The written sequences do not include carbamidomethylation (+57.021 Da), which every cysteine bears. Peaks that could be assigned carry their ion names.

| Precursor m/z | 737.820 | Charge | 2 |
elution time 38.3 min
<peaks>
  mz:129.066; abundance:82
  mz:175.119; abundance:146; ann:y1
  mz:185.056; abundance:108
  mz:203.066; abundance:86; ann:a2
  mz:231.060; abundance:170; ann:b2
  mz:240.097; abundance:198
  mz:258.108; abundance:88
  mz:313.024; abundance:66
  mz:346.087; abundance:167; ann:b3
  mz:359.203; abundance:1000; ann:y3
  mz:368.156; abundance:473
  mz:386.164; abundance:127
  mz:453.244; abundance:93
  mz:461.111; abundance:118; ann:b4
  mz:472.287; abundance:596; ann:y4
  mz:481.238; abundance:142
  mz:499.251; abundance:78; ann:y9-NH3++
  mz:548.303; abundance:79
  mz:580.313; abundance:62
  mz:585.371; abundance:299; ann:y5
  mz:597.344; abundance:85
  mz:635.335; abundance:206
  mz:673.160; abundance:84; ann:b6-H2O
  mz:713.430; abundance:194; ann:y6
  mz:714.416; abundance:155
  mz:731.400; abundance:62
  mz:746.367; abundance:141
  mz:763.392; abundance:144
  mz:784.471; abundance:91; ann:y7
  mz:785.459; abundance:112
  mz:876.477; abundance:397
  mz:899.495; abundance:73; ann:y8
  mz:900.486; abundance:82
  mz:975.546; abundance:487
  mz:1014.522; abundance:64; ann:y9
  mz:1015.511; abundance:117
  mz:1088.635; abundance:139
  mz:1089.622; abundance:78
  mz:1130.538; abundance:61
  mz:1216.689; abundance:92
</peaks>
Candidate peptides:
- DDDDDDAQILPSR | 0.99
Chemical formula: C58H91N17O28; Calculated monoisotopic mass: 1473.6219 Da; Explained intensity: 45%; Bond coverage: 10 of 12

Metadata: organism=Homo sapiens. Precursors were fragmented using HCD.